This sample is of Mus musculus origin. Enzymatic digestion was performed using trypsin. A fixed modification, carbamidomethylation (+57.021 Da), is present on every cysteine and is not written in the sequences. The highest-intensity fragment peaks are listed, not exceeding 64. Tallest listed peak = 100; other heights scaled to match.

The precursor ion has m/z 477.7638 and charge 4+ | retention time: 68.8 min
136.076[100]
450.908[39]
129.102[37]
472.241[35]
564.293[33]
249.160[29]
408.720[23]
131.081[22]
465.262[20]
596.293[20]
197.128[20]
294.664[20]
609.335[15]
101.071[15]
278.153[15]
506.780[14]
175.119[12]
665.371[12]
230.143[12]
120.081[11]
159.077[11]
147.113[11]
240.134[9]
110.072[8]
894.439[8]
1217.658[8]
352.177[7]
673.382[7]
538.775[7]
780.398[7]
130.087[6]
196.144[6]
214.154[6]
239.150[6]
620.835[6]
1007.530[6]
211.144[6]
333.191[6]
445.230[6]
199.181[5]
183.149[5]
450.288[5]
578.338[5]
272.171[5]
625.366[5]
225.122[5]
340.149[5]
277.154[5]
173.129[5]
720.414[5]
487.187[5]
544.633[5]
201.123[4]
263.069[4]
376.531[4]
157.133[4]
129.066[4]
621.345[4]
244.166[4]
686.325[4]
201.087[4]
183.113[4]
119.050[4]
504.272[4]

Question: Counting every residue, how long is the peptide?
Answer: Residue count: 16.

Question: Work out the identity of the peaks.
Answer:
147.113 → y1
450.288 → y3
578.338 → y4
665.371 → y5
333.191 → y5(2+)
780.398 → y6
894.439 → y7
1007.530 → y8
504.272 → y8(2+)
1217.658 → y10
609.335 → y10(2+)
673.382 → y11(2+)
544.633 → y14(3+)
277.154 → b2
129.102 → y1-H2O
130.087 → y1-NH3
249.160 → a2
101.071 → Q immonium
120.081 → F immonium
136.076 → Y immonium

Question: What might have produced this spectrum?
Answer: {"YLSAQKPLLNDSQFRK": "99%"}

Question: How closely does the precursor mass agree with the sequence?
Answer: By calculation the m/z is 477.7639, which means an error of -0.2 ppm.

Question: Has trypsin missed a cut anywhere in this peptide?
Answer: 1, C-terminal to R15.

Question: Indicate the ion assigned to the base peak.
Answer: m/z 136.076 is due to Y immonium, that is, the immonium ion of tyrosine.

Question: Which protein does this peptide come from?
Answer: Carnitine O-palmitoyltransferase 2, mitochondrial (Cpt2, P52825), residues 64 to 79.